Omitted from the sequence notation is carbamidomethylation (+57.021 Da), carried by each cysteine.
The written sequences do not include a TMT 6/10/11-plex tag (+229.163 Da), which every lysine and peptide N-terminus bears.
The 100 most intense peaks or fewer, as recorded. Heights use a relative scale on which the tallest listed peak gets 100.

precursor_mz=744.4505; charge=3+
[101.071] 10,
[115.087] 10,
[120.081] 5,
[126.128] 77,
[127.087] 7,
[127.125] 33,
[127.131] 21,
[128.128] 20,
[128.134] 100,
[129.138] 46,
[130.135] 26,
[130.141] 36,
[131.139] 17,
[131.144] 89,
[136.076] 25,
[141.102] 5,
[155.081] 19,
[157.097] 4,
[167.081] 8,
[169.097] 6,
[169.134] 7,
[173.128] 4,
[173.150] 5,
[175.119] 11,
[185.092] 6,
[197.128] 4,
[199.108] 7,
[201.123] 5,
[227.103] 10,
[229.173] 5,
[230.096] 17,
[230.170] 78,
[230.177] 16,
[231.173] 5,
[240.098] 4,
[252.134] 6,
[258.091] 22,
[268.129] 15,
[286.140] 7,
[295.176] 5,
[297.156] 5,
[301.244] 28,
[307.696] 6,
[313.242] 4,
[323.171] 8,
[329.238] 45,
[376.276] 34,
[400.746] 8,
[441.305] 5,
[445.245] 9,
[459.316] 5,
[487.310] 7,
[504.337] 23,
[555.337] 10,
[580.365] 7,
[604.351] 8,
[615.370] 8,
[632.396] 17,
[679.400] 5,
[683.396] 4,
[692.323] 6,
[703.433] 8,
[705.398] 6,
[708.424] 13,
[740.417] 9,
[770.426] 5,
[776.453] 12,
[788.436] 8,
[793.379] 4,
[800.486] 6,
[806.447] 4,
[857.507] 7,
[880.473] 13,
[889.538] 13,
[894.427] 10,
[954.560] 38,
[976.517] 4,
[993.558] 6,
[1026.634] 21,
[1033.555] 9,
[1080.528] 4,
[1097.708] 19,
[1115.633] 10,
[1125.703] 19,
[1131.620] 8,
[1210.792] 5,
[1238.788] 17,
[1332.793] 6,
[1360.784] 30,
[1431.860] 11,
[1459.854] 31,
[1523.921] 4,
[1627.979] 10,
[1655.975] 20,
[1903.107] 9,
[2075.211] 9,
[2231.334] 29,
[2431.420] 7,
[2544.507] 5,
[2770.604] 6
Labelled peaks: 376.276: y1, 580.365: y3, 708.424: y5, 880.473: y7, 993.558: y8, 1903.107: y14, 329.238: b1, 1026.634: b5, 1125.703: b6, 1238.788: b7, 1523.921: b10, 301.244: a1, 1097.708: a6, 1210.792: a7, 2231.334: parent, 286.140: internal IGD, 120.081: imm(F), 230.170: tag ion, 126.128: tag reporter, 127.125: tag reporter, 127.131: tag reporter, 128.128: tag reporter, 128.134: tag reporter, 129.138: tag reporter, 130.135: tag reporter, 130.141: tag reporter, 131.139: tag reporter, 131.144: tag reporter, 231.173: tag ion isotope
Proposed peptides:
1. VPKENVLIGDGAGFK (prob. 98%)
Modified residues: only the fixed ones | Monoisotopic mass: 2230.3294 Da | Error: +0.1 ppm | Taxon: Homo sapiens | Neutral mass: 2230.330 Da

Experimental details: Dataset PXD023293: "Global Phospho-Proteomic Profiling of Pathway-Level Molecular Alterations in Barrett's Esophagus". Biological source: Homo sapiens. Conditions of this sample: material: esophageal biopsy; multiplexed: Barrett's esophagus, paired adjacent normal and non-Barrett's control biopsies. The digesting enzyme was trypsin. Acquired on Q Exactive HF-X. Processing: isotope clusters collapsed and converted to charge 1; other peaks left as measured.